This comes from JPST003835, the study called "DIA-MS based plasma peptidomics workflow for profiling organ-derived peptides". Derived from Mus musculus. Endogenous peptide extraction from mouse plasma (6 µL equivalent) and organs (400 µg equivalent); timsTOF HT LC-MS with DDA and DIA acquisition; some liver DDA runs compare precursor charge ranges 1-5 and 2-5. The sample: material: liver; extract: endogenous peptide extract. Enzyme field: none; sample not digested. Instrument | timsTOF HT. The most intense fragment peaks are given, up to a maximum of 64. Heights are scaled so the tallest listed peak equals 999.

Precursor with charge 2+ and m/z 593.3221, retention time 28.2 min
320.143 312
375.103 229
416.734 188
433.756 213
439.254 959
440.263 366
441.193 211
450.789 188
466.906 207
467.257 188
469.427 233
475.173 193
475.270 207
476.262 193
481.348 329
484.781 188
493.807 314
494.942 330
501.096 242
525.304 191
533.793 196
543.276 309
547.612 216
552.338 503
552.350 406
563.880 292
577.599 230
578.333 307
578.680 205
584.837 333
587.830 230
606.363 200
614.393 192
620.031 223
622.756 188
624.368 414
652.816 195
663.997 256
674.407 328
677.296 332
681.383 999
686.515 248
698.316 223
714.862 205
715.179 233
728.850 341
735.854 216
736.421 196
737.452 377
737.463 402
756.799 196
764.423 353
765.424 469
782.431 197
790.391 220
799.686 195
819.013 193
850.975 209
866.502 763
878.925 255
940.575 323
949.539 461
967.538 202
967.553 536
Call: GKPLIDIETEA
Probability correct: 99%
Modified residues: none
Molecular formula: C52H88N12O19
Error: +0.7 ppm
Bond coverage: 6 of 10
Protein: Lipoamide acyltransferase component of branched-chain alpha-keto acid dehydrogenase complex, mitochondrial (Dbt, P53395)
Protein's organism: Mus musculus
Order taken from the database: G1-L4, E10-A11
Fragment annotation:
320.143 312 y3
375.103 229 ?
416.734 188 ?
433.756 213 b8^2
439.254 959 internal PLID
440.263 366 ?
441.193 211 ?
450.789 188 ?
466.906 207 ?
467.257 188 ?
469.427 233 ?
475.173 193 ?
475.270 207 b9-H2O^2
476.262 193 ?
481.348 329 ?
484.781 188 ?
493.807 314 ?
494.942 330 ?
501.096 242 ?
525.304 191 ?
533.793 196 ?
543.276 309 ?
547.612 216 ?
552.338 503 internal PLIDI
552.350 406 ?
563.880 292 ?
577.599 230 ?
578.333 307 ?
578.680 205 ?
584.837 333 ?
587.830 230 ?
606.363 200 b6-H2O
614.393 192 ?
620.031 223 ?
622.756 188 ?
624.368 414 b6
652.816 195 ?
663.997 256 ?
674.407 328 ?
677.296 332 y6
681.383 999 internal PLIDIE
686.515 248 ?
698.316 223 ?
714.862 205 ?
715.179 233 ?
728.850 341 ?
735.854 216 ?
736.421 196 ?
737.452 377 b7
737.463 402 ?
756.799 196 ?
764.423 353 ?
765.424 469 ?
782.431 197 ?
790.391 220 y7
799.686 195 ?
819.013 193 ?
850.975 209 ?
866.502 763 b8
878.925 255 ?
940.575 323 ?
949.539 461 b9-H2O
967.538 202 ?
967.553 536 b9